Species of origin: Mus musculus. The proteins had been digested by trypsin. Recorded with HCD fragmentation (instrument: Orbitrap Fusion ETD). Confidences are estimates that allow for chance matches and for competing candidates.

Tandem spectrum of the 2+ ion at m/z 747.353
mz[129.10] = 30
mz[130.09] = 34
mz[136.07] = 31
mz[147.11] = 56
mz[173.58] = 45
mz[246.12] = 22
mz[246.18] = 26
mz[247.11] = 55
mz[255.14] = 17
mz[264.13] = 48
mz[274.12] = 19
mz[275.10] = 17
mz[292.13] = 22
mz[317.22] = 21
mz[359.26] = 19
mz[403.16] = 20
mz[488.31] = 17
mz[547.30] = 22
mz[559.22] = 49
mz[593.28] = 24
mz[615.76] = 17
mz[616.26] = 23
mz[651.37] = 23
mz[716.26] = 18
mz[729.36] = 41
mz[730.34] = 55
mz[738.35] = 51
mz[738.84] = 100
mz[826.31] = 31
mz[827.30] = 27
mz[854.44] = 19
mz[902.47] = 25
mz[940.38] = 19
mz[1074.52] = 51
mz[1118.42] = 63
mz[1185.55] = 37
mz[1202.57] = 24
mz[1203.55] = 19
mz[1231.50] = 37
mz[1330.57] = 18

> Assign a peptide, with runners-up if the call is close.
QYQGDNHYELVK (0.99)

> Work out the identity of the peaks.
738.84 precursor-NH3++, 1118.42 b9-NH3, 147.11 y1, 1074.52 y9, 738.35 precursor-H2O++, 559.22 b9-H2O++, 264.13 a2, 1185.55 y10-NH3, 1231.50 b10-NH3, 130.09 y1-NH3, 826.31 b7-NH3, 136.07 imm Y, 129.10 y1-H2O, 246.18 y2, 902.47 y7, 593.28 y10-NH3++, 1202.57 y10, 651.37 y5, 616.26 b10-H2O++ M+1, 292.13 b2, 403.16 b3-NH3, 274.12 b2-H2O, 359.26 y3, 1330.57 b11-NH3, 615.76 b10-H2O++, 275.10 b2-NH3, 488.31 y4

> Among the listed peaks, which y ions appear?
y1, y2, y3, y4, y5, y7, y9 and y10.

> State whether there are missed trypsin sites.
No.